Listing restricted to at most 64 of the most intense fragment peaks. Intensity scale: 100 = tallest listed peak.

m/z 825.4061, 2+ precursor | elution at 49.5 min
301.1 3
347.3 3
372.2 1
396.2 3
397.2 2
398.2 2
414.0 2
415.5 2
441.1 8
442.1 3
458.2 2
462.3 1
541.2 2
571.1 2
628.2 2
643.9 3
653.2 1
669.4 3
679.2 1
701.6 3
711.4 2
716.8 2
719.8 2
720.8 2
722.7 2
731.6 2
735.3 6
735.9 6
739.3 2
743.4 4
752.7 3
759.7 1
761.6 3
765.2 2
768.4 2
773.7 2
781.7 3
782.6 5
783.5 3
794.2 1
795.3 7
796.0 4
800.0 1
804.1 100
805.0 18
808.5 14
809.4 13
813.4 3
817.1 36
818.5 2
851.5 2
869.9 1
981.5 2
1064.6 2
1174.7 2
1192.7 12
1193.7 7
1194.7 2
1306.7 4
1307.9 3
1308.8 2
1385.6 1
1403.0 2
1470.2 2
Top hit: [+43.0058]-HYNPNLSYRDVTK
Conf.: very likely
PTMs: carbamylation on the N-terminus | Elemental formula: C72H108N22O23 | Calculated monoisotopic mass: 1648.7958 Da | Share of listed intensity explained: 17% | Bond coverage: 6 of 12 | Protein match: Asparagine synthetase [glutamine-hydrolyzing] 1 (asnB, P54420) | Organism: Bacillus subtilis
Peak assignments:
| m/z | ion |
|---|---|
| 1192.7 | y10 |
| 441.1 | b3-17 |
| 1193.7 | y10 isotope |
| 782.6 | b6 |
| 1306.7 | y11 |
| 1307.9 | y11 isotope |
| 781.7 | y6 |
| 347.3 | y3 |
| 442.1 | b3-17 isotope |
| 783.5 | b6 isotope |
| 669.4 | b5 |
| 458.2 | b3 |
| 1174.7 | y10-18 |

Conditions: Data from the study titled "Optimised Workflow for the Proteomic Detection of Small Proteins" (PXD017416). Sample: Bacillus subtilis subsp. subtilis str. 168. The digesting enzyme was trypsin. Note that fragmentation was by CID. Fragments were measured at unit resolution, so match them within 0.5 m/z.